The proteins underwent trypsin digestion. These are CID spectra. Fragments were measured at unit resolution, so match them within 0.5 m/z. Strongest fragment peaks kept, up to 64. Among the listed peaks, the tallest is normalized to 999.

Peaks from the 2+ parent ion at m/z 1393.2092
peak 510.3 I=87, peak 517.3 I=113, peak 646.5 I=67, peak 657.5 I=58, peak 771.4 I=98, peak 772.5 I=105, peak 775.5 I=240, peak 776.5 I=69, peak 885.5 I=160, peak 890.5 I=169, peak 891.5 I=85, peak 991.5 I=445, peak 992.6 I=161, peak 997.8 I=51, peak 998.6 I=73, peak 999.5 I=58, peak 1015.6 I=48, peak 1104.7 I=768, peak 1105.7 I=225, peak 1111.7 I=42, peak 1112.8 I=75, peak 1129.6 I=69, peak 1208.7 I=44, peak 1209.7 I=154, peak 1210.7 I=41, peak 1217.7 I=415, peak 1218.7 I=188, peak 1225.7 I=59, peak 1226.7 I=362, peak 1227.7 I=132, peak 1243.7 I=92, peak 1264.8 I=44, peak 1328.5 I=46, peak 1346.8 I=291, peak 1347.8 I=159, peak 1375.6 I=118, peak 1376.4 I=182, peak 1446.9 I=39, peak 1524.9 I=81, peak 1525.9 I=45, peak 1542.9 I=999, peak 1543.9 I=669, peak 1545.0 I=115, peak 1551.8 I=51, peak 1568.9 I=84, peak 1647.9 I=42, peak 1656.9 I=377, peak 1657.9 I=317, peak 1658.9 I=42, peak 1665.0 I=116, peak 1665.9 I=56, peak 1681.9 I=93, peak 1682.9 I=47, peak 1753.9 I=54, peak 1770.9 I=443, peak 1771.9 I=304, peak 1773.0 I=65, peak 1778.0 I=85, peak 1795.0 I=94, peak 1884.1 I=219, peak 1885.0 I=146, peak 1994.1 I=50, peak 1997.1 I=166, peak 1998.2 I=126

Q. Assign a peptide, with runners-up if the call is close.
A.
- QEGVIFDLLNNPVEILTDEEGWVR, 99%

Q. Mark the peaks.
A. 1542.9 y13 | 1104.7 y9 | 1543.9 y13 iso1 | 991.5 y8 | 1770.9 y15 | 1217.7 y10 | 1656.9 y14 | 1226.7 b11-NH3 | 1657.9 y14 iso1 | 1771.9 y15 iso1 | 1346.8 y11 | 775.5 y6 | 1105.7 y9 iso1 | 1884.1 y16 | 1218.7 y10 iso1 | 890.5 y7 | 1997.1 y17 | 992.6 y8 iso1 | 885.5 b8-NH3 | 1347.8 y11 iso1 | 1885.0 y16 iso1 | 1227.7 b11-NH3 iso1 | 1998.2 y17 iso1 | 517.3 y4 | 772.5 b7-NH3 | 771.4 b7-H2O | 1795.0 b16 | 1681.9 b15 | 1243.7 b11 | 510.3 b5-NH3 | 1778.0 b16-NH3 | 891.5 y7 iso1 | 1568.9 b14 | 1524.9 y13-H2O | 1112.8 b10-NH3 | 998.6 b9-NH3 | 776.5 y6 iso1 | 1129.6 b10 | 1225.7 b11-H2O | 657.5 b6-NH3 | 999.5 b9-NH3 iso1 | 1753.9 y15-NH3 | 1551.8 b14-NH3 | 1994.1 b18-NH3 | 1015.6 b9 | 1682.9 b15 iso1 | 1264.8 y22^2+ | 1111.7 b10-H2O

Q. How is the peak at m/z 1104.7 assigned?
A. m/z 1104.7: y9, the last 9 residues (LTDEEGWVR), charge 1+.

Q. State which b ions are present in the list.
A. b9, b10, b11, b14, b15 and b16.

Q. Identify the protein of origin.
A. Glutamate synthase (NADPH/NADH) small chain (SAMN02745229_00054, A0A1M5PPK3, Butyrivibrio fibrisolvens), residues 332 to 355.

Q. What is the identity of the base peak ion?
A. Ion y13 is the peak at m/z 1542.9: the last 13 residues (PVEILTDEEGWVR), charge 1+.